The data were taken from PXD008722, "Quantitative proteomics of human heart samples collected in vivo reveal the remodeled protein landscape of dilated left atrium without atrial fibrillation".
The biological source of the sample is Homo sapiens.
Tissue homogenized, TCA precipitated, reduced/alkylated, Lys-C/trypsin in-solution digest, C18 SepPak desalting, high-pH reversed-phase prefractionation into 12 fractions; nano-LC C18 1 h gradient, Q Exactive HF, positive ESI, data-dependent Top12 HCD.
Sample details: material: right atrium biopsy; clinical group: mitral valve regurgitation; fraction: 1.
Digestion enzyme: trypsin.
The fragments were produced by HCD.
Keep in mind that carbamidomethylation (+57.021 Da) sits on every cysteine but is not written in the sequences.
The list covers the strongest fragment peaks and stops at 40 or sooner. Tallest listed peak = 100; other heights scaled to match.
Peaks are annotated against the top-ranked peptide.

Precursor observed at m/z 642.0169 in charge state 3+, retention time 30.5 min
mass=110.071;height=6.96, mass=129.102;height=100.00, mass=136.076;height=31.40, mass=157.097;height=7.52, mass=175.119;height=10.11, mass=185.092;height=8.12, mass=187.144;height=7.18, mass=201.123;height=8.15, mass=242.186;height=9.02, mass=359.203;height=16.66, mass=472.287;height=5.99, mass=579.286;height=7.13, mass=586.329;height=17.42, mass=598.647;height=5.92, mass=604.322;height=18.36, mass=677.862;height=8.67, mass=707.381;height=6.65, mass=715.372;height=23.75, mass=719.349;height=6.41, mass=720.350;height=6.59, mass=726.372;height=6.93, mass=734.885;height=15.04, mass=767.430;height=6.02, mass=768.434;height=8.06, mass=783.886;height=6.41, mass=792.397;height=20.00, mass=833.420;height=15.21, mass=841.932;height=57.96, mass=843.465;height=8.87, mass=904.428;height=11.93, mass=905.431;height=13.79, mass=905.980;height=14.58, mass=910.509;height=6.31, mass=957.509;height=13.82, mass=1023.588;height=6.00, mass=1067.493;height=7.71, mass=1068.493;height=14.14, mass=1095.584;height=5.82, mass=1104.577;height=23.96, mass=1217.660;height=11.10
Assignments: 841.932 -> y14++, 1104.577 -> y9, 715.372 -> y6, 792.397 -> y13++, 604.322 -> y15+++, 586.329 -> y5, 359.203 -> y3, 833.420 -> y14-NH3++, 734.885 -> y12++, 905.980 -> y15++, 957.509 -> y8, 1217.660 -> y10, 175.119 -> y1, 242.186 -> b2, 843.465 -> y7, 677.862 -> y11++, 185.092 -> internal-PS, 157.097 -> internal-PS-CO, 110.071 -> immonium H, 726.372 -> y12-NH3++, 707.381 -> b6, 783.886 -> y13-NH3++, 472.287 -> y4
ID: IKVDNHLFNKENLPSR [99%]
Modified residues: none
Theoretical neutral mass: 1923.0326 Da
From protein: Phosphatidylinositol 5-phosphate 4-kinase type-2 beta (PIP4K2B, P78356)
Position in protein: 77-92
Taxon: Homo sapiens
Measured neutral mass: 1923.029 Da
Residues the ladder does not order: P14-S15